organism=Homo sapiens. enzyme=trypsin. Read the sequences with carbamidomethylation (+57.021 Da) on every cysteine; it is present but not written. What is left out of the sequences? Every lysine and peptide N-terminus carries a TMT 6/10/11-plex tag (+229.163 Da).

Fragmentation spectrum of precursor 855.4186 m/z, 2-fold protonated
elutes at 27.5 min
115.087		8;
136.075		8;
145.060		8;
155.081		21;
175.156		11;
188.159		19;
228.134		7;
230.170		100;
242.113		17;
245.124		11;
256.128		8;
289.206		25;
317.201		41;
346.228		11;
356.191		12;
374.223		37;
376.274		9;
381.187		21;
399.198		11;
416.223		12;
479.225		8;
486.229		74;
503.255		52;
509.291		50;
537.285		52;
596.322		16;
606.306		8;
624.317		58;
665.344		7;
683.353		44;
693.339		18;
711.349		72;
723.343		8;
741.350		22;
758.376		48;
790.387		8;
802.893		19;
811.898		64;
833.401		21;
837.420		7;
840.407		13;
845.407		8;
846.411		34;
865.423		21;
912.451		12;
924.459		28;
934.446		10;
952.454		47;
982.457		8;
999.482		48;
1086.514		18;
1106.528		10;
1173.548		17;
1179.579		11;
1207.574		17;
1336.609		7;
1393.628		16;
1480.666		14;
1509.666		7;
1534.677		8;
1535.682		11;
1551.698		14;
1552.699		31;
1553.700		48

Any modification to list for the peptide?
Nope.

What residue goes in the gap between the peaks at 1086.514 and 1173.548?
It works out to 87.034, which fits serine (S) (residue mass 87.032).

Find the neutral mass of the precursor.
Applying (m/z − 1.00728) × 2 yields 1708.823 Da.

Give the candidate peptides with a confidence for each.
1. SGYSSPGSPGTPGSRS, probability 0.99

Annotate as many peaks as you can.
  503.255 y5
  758.376 y8
  845.407 y9
  999.482 y11
  1086.514 y12
  1173.548 y13
  1336.609 y14
  1393.628 y15
  317.201 b1
  374.223 b2
  537.285 b3
  624.317 b4
  711.349 b5
  865.423 b7
  952.454 b8
  1106.528 b10
  1207.574 b11
  802.893 b15++
  245.124 y2-NH3
  486.229 y5-NH3
  741.350 y8-NH3
  982.457 y11-NH3
  606.306 b4-H2O
  693.339 b5-H2O
  790.387 b6-H2O
  934.446 b8-H2O
  289.206 a1
  346.228 a2
  509.291 a3
  596.322 a4
  683.353 a5
  924.459 a8
  1179.579 a11
  846.411 parent-H2O++
  145.060 internal-GS
  155.081 internal-PG
  242.113 internal-SPG
  256.128 internal-PGT
  136.075 Imm-Y
  230.170 cleaved tag

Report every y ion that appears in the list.
y5, y8, y9, y11, y12, y13, y14 and y15.

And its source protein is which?
Microtubule-associated protein tau (MAPT, P10636), residues 512 to 527.